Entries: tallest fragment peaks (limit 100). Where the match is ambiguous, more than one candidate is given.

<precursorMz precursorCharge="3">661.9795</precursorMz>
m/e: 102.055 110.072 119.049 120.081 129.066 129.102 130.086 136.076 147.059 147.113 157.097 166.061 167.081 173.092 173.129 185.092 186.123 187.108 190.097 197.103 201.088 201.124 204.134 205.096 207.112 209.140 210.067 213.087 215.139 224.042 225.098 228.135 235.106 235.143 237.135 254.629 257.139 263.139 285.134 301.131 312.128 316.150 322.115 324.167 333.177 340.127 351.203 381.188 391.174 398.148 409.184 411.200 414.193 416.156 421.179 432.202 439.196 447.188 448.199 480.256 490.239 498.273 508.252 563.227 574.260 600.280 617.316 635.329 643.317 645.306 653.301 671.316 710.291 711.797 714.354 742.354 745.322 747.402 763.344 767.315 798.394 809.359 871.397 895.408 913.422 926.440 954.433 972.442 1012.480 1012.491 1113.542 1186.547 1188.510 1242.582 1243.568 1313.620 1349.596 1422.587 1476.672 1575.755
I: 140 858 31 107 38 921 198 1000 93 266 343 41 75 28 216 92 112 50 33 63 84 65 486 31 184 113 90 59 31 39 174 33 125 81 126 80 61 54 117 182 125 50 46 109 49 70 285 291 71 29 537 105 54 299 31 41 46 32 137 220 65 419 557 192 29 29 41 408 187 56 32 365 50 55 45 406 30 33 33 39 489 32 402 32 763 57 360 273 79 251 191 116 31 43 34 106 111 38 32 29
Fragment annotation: 147.113 = y1 +K | 204.134 = y2 +G | 351.203 = y3 +F | 498.273 = y4 +F | 635.329 = y5 +H | 798.394 = y6 +Y | 913.422 = y7 +D | 1012.491 = y8 +V | 1113.542 = y9 +T | 1242.582 = y10 +E | 1313.620 = y11 +A | 1476.672 = y12 +Y | 1575.755 = y13 +V | 185.092 = b2 +PS | 409.184 = b4 +SH | 205.096 = b4^2 | 508.252 = b5 +V | 254.629 = b5^2 | 671.316 = b6 +Y | 742.354 = b7 +A | 871.397 = b8 +E | 972.442 = b9 +T | 1186.547 = b11 +VD | 1349.596 = b12 +Y | 129.102 = y1-H2O | 130.086 = y1-NH3 | 186.123 = y2-H2O | 187.108 = y2-NH3 | 895.408 = y7-H2O | 167.081 = b2-H2O | 391.174 = b4-H2O | 490.239 = b5-H2O | 653.301 = b6-H2O | 954.433 = b9-H2O | 157.097 = a2 | 381.188 = a4 | 480.256 = a5 | 643.317 = a6 | 714.354 = a7 | 173.092 = int(AE-CO) | 173.129 = int(TV-CO) | 197.103 = int(SH-CO) | 201.088 = int(AE) | 201.124 = int(TV) | 207.112 = int(YA-CO) | 209.140 = int(HV-CO) | 225.098 = int(SH) | 235.106 = int(YA) | 235.143 = int(VY-CO) | 237.135 = int(HV) | 257.139 = int(HF-CO) | 263.139 = int(VY) | 285.134 = int(HF) | 301.131 = int(YH) | 316.150 = int(TVD) | 324.167 = int(SHV) | 411.200 = int(SSHV) | 416.156 = int(DYH) | 432.202 = int(HFF) | 448.199 = int(YHF) | 563.227 = int(DYHF) | 102.055 = E immonium | 110.072 = H immonium | 120.081 = F immonium | 136.076 = Y immonium
Best match: PSSHVYAETVDYHFFGK - 0.99
Chemical formula: C93H126N22O27
Calculated mass: 1982.9163 Da
Matched intensity: 90%
Bonds covered: 14 of 16
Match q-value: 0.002
Species: Bacillus subtilis
Precursor neutral mass: 1982.917 Da
Order not shown by the fragments: P1-S2, S3-H4

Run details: Species sampled: Bacillus subtilis subsp. subtilis str. 168. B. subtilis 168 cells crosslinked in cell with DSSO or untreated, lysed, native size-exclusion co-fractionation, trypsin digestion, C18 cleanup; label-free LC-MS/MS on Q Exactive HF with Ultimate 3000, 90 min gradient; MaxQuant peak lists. Sample details: strain: 168. The proteins had been digested by trypsin.